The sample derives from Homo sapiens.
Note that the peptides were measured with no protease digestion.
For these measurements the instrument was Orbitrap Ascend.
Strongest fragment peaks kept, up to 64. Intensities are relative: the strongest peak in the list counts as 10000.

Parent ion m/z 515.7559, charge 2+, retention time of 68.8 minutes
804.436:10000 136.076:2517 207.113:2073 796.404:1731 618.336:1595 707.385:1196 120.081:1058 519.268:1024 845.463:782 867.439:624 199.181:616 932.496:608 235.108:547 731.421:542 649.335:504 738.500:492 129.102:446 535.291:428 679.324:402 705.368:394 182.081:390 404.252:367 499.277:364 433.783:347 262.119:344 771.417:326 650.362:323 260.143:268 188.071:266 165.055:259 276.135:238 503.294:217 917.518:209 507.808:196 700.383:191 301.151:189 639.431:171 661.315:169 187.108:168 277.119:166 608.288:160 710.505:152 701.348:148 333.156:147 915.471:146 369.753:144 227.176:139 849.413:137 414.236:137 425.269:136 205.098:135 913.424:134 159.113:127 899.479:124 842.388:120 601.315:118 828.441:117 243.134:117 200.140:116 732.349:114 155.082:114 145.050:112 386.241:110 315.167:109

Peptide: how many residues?
9 amino acid residues.

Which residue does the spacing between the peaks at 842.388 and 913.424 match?
The difference is 71.036, which corresponds to alanine (A), residue mass 71.037.

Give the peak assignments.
{"404.252": "y4+", "535.291": "y5+ +M", "649.335": "y6+ +N", "796.404": "y7+ +F", "867.439": "y8+ +A", "235.108": "b2+ +YA", "842.388": "b7+", "913.424": "b8+ +A", "386.241": "y4-H2O+", "207.113": "a2+", "333.156": "int. AFN", "120.081": "immonium F", "136.076": "immonium Y"}

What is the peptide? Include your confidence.
YAFNMKSAV [99%]

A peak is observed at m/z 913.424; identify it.
m/z 913.424 is identified as b8+, representing the first 8 residues (YAFNMKSA), charge 1+.

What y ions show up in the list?
y4, y5, y6, y7 and y8.

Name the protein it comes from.
Heat shock 70 kDa protein 1A (HSPA1A, P0DMV8), residues 545 to 553.